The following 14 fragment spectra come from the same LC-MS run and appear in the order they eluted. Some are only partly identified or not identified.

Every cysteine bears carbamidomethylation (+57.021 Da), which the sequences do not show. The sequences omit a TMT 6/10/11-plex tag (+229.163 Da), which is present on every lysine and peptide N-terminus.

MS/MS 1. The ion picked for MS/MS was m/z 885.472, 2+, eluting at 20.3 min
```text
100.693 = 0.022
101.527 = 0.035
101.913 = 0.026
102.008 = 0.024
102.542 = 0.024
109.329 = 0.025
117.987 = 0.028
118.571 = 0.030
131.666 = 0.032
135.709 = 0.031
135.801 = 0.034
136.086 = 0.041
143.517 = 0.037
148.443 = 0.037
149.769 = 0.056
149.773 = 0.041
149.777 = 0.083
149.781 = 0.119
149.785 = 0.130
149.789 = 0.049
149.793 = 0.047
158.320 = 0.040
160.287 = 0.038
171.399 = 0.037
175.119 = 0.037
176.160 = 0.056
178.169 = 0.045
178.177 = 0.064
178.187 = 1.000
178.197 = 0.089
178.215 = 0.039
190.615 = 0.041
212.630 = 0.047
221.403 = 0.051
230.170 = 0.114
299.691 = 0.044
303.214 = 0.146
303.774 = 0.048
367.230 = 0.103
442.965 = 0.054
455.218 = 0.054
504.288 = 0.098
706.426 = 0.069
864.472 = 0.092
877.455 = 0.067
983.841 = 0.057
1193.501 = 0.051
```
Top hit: none found

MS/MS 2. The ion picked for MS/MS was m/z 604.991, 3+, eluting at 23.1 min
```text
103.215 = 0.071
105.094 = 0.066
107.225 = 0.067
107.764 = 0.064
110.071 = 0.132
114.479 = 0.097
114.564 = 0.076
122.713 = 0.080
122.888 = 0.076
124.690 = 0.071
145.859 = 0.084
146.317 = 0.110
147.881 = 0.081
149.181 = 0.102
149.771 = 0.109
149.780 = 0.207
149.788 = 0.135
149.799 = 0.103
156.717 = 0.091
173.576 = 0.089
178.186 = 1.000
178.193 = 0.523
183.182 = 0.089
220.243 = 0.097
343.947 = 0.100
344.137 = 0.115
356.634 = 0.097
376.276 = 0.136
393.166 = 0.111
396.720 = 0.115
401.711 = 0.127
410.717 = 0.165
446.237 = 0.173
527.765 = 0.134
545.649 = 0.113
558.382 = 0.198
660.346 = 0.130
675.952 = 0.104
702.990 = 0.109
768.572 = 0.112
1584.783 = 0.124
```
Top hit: unknown

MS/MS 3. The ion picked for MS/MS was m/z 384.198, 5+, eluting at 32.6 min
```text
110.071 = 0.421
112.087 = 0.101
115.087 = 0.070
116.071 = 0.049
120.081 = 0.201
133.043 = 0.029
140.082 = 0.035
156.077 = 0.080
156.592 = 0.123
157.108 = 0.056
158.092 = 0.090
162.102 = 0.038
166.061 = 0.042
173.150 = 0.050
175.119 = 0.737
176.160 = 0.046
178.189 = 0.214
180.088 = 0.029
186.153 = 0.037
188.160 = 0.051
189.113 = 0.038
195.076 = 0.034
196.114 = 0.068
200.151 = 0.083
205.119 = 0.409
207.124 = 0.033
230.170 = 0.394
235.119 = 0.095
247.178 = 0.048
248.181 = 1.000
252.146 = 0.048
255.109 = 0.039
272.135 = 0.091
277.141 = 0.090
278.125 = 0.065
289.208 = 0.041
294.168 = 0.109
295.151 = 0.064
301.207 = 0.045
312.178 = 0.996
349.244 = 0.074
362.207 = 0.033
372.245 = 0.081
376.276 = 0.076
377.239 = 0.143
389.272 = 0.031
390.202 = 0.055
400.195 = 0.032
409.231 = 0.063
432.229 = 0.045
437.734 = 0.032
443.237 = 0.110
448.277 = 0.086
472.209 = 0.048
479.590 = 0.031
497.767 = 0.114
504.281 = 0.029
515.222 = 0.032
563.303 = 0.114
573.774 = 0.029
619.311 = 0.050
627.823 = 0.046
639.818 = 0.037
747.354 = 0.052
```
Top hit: unassigned

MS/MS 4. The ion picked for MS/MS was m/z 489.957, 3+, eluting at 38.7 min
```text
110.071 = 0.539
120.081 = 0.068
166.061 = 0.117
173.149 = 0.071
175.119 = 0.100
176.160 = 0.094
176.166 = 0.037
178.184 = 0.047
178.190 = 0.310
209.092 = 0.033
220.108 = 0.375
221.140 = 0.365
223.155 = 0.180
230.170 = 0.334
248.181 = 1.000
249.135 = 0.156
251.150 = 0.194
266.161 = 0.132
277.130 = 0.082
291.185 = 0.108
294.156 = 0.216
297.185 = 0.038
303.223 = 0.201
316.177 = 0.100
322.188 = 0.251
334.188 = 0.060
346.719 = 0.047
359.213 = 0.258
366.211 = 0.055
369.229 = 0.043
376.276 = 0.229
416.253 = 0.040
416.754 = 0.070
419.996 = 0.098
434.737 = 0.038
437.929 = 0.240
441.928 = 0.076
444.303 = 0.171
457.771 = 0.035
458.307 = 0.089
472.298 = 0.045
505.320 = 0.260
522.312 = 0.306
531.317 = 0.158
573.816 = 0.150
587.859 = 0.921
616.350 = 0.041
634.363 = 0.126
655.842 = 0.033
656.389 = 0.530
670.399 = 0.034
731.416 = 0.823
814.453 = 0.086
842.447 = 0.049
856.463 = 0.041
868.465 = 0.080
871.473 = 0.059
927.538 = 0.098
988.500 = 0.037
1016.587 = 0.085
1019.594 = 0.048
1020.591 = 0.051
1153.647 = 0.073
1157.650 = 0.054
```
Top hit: no peptide assigned

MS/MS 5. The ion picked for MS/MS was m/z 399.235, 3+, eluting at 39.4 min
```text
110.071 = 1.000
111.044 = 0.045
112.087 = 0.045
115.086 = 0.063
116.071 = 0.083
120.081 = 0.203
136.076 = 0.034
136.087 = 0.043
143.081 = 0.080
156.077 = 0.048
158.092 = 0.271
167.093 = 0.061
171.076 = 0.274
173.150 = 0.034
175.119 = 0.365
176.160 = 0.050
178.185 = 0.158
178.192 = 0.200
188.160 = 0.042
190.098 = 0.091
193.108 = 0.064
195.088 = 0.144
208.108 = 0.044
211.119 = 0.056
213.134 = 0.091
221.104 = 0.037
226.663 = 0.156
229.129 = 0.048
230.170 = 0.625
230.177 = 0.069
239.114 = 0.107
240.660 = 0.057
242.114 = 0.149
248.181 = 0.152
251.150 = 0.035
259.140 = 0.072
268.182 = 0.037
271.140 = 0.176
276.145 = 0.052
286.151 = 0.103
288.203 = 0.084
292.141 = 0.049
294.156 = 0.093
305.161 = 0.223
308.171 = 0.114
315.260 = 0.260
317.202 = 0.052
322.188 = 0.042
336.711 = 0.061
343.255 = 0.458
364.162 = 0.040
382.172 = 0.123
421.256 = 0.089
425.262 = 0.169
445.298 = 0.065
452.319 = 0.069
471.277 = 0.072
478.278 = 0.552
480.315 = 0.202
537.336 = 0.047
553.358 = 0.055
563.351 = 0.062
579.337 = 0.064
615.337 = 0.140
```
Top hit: IHTHGVFR (95%)
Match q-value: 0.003
Fragment matches:
110.071 → imm(H)
112.087 → imm(R-NH3)
120.081 → imm(F)
158.092 → y1-NH3
167.093 → internal HG-CO
175.119 → y1
195.088 → internal HG
211.119 → internal HT-CO
221.104 → internal HT-H2O
230.170 → cleaved tag
239.114 → internal HT
240.660 → b2(2+)
294.156 → internal HGV
305.161 → y2-NH3
308.171 → y5(2+)
315.260 → a1
322.188 → y2
343.255 → b1
421.256 → y3
452.319 → a2
478.278 → y4
480.315 → b2
563.351 → b3-H2O
615.337 → y5

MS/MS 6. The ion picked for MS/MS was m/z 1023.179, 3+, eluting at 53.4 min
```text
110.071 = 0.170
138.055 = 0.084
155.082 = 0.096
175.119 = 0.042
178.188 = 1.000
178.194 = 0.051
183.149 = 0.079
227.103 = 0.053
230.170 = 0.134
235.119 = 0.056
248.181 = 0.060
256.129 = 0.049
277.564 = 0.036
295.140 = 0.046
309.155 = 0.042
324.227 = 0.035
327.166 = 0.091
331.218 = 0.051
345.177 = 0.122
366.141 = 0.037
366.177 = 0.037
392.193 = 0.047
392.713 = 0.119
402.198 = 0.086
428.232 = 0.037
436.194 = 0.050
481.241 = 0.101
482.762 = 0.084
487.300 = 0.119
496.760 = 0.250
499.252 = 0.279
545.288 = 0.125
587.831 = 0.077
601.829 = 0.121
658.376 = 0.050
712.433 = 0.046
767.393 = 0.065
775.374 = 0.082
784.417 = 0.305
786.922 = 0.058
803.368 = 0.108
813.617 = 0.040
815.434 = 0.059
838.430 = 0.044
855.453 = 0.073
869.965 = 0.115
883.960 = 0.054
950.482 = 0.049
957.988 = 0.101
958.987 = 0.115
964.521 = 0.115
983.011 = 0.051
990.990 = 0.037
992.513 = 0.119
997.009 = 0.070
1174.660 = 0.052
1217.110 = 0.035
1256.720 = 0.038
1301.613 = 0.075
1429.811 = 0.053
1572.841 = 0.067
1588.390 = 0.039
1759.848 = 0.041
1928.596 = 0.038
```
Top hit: REGPDAHPILAADGHPELGPDGHPGPGTA (90%)
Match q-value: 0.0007
Fragment matches:
110.071 → imm(H)
155.082 → internal GP
227.103 → internal PE
230.170 → cleaved tag
235.119 → internal HP
256.129 → internal PGT
309.155 → internal PGPG
324.227 → internal PIL
327.166 → y4-H2O
345.177 → y4
392.713 → b5(2+)
402.198 → y5
428.232 → b6(2+)
481.241 → y6-H2O
496.760 → b7(2+)
499.252 → y6
545.288 → b8(2+)
601.829 → b9(2+)
658.376 → b10(2+)
767.393 → b5-NH3
784.417 → b5
786.922 → b13(2+)
815.434 → b14(2+)
838.430 → b6-NH3
855.453 → b6
883.960 → b15(2+)
964.521 → a7
992.513 → b7
997.009 → b17(2+)
1301.613 → y14
1572.841 → b13

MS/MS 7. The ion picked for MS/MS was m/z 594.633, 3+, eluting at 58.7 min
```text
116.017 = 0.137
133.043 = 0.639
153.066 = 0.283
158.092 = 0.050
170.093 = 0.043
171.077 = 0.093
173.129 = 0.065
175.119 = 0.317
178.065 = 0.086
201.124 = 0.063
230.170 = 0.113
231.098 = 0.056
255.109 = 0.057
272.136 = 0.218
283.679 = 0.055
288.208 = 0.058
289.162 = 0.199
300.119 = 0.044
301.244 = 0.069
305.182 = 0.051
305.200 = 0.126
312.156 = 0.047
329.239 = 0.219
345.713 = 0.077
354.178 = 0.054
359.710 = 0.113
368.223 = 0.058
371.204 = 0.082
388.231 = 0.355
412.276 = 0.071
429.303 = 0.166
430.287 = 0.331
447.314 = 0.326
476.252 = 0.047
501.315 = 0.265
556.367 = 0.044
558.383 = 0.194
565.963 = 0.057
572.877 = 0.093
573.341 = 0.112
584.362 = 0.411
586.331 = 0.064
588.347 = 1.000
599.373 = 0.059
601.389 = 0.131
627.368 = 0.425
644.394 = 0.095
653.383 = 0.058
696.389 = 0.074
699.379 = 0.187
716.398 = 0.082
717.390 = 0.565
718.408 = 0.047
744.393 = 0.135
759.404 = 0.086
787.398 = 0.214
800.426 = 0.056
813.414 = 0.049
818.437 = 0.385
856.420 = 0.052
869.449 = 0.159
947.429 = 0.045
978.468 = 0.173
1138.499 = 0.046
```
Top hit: unidentified

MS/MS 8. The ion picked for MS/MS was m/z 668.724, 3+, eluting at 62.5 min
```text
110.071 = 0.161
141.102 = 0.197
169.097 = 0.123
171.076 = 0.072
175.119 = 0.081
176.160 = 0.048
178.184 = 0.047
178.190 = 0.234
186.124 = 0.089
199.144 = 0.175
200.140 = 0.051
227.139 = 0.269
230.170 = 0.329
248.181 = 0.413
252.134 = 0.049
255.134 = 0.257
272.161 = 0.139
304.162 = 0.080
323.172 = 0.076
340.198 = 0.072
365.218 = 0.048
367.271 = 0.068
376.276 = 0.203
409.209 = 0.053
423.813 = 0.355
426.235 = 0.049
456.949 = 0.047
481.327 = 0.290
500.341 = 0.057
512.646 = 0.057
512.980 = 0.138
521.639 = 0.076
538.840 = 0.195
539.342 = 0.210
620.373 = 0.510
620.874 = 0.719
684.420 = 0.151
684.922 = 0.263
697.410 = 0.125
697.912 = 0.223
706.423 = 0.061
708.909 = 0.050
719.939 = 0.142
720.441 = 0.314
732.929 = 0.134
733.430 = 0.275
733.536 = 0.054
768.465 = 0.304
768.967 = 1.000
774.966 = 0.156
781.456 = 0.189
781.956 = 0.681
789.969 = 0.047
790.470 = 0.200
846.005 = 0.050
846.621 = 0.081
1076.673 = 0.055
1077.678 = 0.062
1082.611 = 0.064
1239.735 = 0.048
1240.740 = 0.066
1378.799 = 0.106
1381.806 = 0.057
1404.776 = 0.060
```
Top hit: none found

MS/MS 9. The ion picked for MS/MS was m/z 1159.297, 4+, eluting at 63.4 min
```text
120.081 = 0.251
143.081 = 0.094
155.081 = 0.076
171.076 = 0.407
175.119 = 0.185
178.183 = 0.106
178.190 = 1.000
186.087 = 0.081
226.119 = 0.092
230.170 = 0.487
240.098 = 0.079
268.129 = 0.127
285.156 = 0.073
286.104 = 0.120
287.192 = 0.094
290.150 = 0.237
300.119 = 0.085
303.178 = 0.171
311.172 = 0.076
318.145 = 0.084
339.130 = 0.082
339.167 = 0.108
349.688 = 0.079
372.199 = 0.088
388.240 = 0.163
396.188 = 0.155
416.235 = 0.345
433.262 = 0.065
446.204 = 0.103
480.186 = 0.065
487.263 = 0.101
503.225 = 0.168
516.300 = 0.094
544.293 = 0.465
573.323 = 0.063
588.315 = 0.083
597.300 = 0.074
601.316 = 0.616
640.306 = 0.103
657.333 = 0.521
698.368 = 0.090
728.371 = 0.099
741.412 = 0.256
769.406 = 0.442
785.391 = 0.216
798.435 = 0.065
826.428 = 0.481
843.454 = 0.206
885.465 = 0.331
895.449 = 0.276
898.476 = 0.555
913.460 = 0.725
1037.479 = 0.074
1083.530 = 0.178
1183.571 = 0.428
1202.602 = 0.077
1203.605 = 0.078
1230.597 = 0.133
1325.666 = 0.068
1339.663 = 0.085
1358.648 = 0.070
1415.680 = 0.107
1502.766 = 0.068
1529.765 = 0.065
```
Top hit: unknown

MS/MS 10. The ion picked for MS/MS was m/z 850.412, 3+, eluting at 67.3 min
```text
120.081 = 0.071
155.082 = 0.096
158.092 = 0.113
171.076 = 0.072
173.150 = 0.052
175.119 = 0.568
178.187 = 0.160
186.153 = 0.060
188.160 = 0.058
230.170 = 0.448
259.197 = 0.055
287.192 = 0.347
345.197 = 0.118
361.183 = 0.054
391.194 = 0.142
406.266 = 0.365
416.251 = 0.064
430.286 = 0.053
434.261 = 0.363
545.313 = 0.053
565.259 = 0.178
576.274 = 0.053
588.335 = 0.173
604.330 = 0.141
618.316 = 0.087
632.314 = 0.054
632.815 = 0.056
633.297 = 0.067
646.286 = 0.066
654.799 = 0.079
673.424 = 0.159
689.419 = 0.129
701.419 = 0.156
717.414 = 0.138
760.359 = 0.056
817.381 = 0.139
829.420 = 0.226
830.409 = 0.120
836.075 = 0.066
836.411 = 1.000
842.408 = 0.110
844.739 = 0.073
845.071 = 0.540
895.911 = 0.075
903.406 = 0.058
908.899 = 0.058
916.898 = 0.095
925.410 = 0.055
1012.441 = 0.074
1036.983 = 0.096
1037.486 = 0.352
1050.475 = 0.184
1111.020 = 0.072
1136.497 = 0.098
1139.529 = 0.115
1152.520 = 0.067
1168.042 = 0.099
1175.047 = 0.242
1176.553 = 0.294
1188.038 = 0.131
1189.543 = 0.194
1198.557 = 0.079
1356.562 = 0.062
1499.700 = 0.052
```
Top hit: unknown

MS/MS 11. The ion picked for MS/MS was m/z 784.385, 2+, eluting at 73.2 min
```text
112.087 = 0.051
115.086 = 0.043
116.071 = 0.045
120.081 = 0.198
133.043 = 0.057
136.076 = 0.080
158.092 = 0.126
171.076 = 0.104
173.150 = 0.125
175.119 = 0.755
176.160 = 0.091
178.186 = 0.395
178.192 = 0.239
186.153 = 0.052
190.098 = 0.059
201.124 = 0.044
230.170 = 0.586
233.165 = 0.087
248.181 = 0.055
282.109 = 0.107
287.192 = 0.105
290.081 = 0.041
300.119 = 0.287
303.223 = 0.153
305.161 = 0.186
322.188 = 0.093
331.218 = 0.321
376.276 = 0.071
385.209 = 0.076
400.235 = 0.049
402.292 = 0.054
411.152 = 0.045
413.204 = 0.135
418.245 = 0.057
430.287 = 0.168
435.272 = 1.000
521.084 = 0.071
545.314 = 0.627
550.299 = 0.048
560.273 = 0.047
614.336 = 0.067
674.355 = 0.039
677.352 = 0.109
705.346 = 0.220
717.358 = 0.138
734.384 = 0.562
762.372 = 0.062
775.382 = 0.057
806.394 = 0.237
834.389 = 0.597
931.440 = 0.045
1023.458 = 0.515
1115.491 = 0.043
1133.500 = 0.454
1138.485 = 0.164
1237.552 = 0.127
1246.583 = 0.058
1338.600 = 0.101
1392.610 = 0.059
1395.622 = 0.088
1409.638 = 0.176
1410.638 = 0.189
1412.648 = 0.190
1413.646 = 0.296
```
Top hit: unassigned

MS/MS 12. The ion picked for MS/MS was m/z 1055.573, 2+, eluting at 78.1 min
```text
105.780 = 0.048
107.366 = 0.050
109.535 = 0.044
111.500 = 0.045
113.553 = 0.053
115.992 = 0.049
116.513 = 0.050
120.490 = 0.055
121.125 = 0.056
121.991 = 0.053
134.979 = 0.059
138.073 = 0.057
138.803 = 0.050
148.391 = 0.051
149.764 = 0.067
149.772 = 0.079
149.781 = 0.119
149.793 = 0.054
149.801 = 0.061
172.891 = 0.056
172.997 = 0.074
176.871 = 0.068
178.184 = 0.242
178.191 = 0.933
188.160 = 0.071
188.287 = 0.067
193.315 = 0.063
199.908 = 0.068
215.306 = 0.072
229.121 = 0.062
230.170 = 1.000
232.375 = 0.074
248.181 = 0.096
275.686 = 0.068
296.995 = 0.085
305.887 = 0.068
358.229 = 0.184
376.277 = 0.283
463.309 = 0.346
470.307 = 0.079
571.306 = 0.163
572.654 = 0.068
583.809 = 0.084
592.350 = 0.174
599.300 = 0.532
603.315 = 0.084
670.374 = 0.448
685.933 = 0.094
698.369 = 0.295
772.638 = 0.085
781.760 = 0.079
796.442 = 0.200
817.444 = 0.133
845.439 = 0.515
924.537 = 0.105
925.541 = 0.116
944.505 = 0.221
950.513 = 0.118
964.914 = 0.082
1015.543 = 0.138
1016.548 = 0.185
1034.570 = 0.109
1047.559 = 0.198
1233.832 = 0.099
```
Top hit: none found

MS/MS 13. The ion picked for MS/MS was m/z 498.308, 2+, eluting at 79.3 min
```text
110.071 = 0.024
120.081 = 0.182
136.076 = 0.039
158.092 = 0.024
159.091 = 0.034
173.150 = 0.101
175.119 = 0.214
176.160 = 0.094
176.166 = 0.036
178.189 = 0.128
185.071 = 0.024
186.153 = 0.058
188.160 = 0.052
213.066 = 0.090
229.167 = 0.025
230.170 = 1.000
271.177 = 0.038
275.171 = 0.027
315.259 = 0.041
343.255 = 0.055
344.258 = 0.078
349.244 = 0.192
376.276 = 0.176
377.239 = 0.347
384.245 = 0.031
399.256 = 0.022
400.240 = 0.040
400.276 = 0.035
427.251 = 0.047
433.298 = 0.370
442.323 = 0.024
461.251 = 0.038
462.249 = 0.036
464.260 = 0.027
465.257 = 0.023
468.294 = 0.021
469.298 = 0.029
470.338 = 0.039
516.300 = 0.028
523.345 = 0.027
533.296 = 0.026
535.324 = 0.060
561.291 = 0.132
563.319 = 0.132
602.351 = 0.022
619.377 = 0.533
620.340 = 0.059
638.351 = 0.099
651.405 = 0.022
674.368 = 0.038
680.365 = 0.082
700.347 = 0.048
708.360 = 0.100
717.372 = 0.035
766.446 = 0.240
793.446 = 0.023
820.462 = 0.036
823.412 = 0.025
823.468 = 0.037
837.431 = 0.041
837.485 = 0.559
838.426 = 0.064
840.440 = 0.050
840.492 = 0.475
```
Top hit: no confident match

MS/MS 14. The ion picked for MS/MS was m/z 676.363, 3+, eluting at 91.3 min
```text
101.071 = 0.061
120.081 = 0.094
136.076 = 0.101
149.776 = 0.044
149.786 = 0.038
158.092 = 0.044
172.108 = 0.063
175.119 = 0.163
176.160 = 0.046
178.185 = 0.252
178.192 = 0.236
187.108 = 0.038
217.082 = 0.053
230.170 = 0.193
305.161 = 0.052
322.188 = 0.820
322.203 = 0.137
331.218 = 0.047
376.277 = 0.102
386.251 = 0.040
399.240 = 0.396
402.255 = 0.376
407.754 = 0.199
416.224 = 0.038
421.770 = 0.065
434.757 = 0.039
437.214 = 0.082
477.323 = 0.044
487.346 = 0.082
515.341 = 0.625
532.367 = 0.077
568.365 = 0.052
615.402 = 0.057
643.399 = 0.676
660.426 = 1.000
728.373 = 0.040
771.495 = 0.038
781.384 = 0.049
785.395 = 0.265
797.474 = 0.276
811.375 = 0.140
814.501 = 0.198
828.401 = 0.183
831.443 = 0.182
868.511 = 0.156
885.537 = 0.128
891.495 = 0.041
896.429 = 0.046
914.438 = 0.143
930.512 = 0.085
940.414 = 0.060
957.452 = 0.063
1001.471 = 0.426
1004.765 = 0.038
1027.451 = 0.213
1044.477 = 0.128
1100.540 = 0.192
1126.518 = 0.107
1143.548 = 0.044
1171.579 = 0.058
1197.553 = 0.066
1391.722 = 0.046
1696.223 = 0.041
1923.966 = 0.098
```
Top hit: unknown

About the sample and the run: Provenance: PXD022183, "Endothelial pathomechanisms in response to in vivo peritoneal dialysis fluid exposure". Species of origin: Homo sapiens. The study examines how exposure to conventional glucose-based peritoneal dialysis fluid changes the proteome of peritoneal vascular endothelium. Omental arterioles were micro-dissected from biopsies of children on peritoneal dialysis and of age-matched controls with normal renal function, then compared by TMT multiplexed proteomics; a parallel in vitro endothelial cell model tested dialysis fluid with and without alanyl-glutamine. Digest: trypsin. Spectra were recorded on Q Exactive using HCD fragmentation.